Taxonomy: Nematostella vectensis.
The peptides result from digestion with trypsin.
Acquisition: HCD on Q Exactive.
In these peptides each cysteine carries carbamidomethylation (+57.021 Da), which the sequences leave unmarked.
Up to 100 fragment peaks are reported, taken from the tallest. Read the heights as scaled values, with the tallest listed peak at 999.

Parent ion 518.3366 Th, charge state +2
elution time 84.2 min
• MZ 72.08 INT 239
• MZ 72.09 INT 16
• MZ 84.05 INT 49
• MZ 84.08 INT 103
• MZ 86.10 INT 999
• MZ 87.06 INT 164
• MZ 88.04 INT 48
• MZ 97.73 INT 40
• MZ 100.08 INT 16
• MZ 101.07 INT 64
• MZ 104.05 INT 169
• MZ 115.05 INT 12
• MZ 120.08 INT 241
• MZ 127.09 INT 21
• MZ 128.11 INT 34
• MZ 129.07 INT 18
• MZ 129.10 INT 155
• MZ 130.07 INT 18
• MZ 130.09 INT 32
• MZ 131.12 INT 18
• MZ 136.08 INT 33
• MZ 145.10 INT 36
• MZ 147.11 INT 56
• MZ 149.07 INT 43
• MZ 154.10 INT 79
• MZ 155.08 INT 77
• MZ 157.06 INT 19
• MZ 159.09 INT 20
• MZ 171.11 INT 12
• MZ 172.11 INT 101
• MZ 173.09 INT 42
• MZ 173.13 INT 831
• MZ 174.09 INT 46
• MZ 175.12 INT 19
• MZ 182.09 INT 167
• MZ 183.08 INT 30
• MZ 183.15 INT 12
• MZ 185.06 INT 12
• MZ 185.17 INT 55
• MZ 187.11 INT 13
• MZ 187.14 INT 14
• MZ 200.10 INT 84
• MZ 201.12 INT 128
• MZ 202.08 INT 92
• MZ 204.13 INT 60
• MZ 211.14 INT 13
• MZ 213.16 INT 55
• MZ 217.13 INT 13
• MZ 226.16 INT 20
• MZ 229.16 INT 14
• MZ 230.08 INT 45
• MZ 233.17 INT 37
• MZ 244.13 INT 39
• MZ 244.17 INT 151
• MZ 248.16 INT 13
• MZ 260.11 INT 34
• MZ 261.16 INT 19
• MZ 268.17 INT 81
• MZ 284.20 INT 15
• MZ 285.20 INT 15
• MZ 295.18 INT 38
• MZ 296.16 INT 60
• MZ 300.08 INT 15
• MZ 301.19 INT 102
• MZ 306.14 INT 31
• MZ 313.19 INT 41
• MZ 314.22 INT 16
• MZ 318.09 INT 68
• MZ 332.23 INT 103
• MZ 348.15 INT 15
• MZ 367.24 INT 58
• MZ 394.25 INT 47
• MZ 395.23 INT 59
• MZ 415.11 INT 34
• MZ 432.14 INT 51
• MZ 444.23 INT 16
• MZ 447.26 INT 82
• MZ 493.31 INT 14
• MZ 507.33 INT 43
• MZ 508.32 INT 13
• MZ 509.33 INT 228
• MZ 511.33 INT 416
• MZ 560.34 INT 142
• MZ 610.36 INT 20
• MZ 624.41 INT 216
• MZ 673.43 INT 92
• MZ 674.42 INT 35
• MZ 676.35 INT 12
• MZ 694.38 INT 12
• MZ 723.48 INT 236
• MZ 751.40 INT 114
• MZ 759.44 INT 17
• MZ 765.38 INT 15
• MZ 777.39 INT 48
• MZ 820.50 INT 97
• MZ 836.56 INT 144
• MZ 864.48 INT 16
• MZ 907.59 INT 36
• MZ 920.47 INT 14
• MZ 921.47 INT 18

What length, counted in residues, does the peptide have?
Residues: 10.

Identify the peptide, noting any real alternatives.
QAIVIPIGPK (very high, 99%)

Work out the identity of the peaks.
ion	m/z
immonium V	72.08
immonium Q-NH3	84.05
immonium K-NH3	84.08
immonium L/I	86.10
a(1)	101.07
int(GP-CO)	127.09
y(1)-H2O	129.10
y(1)-NH3	130.09
y(1)	147.11
int(GP)	155.08
int(IG)	171.11
a(2)	172.11
b(2)-H2O	182.09
b(2)-NH3	183.08
int(IP-CO)	183.15
int(IV-CO)	185.17
b(2)	200.10
int(IP)	211.14
int(IV)	213.16
y(2)-H2O	226.16
y(2)	244.17
int(PIG)	268.17
int(AIV)	284.20
b(3)-H2O	295.18
b(3)-NH3	296.16
y(3)	301.19
b(3)	313.19
b(4)-H2O	394.25
b(4)-NH3	395.23
b(5)-H2O	507.33
b(5)-NH3	508.32
parent-H2O(2+)	509.33
y(5)	511.33
y(6)	624.41
y(7)	723.48
y(8)	836.56
Likely also present: SLNSDDVFILDKGK/3 at m/z 517.61, with b(2) 201.12, y(2) 204.13, y(3) 332.23, y(4) 447.26, y(5) 560.34, y(6) 673.43, y(7) 820.50